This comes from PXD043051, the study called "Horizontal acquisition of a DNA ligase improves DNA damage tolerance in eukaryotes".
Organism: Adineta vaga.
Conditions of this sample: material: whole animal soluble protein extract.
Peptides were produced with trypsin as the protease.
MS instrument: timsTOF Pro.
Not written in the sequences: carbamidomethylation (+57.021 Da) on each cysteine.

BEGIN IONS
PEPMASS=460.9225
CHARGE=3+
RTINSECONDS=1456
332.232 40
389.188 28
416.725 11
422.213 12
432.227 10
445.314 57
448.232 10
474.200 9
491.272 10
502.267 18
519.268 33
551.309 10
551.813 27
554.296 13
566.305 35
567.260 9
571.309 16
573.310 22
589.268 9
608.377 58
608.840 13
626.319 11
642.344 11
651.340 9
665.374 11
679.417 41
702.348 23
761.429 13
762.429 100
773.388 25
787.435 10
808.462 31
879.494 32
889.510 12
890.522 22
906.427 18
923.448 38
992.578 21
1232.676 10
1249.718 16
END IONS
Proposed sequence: MKEIAEAYLGKK
Probability correct: 99%
Chemical formula: C62H105N15O18S | Calculated mass: 1379.7483 Da | Precursor mass error: -1.9 ppm | Bond coverage: 8 of 11 | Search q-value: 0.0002 | Observed mass: 1379.746 Da
Fragment annotation: 332.232 (y3); 445.314 (y4); 608.377 (y5); 679.417 (y6); 808.462 (y7); 879.494 (y8); 992.578 (y9); 1249.718 (y11); 389.188 (b3); 502.267 (b4); 573.310 (b5); 702.348 (b6); 773.388 (b7); 1232.676 (y11-NH3)